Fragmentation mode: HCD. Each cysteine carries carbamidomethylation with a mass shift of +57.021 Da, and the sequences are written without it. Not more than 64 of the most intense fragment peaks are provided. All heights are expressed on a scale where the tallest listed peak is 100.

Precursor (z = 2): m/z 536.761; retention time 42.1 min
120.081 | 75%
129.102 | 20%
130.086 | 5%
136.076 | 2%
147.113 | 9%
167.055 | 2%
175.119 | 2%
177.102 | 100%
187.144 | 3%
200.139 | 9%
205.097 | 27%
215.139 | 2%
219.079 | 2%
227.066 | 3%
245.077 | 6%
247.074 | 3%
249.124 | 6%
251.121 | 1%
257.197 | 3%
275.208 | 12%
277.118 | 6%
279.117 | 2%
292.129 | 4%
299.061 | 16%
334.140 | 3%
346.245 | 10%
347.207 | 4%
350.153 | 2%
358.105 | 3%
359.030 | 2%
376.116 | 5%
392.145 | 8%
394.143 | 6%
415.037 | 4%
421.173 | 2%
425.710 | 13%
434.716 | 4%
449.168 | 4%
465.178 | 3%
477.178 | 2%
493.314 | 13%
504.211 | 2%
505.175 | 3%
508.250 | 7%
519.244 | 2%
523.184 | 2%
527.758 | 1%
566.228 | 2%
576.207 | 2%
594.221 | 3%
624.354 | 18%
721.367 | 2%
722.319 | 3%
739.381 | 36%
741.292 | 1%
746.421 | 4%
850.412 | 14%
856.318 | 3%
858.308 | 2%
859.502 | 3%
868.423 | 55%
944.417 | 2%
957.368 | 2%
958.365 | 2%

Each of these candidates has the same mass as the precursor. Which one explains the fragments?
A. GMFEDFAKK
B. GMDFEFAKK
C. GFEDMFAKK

Answer: C
Series b and y, matched ions: 6 for A, 5 for B and 12 for C.

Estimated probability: 99%
Ions assigned: 177.102 [a2], 120.081 [immonium F], 868.423 [y7], 739.381 [y6], 205.097 [b2], 129.102 [y1-H2O], 624.354 [y5], 850.412 [y7-H2O], 425.710 [y7-H2O 2+], 493.314 [y4], 275.208 [y2], 346.245 [y3], 200.139 [int. AK], 147.113 [y1], 392.145 [int. FED], 508.250 [y8 2+], 277.118 [int. FE], 394.143 [int. DMF], 245.077 [int. ED], 249.124 [int. FE-CO], 130.086 [y1-NH3], 376.116 [int. EDM], 347.207 [int. FAK], 449.168 [b4], 434.716 [y7 2+], 247.074 [int. DM], 465.178 [int. DMFA], 334.140 [b3], 257.197 [y2-H2O], 227.066 [int. ED-H2O], 358.105 [int. EDM-H2O], 523.184 [int. FEDM], 219.079 [int. DM-CO], 721.367 [y6-H2O], 350.153 [int. MFA], 279.117 [int. MF], 421.173 [a4], 251.121 [int. MF-CO], 527.758 [parent-H2O 2+]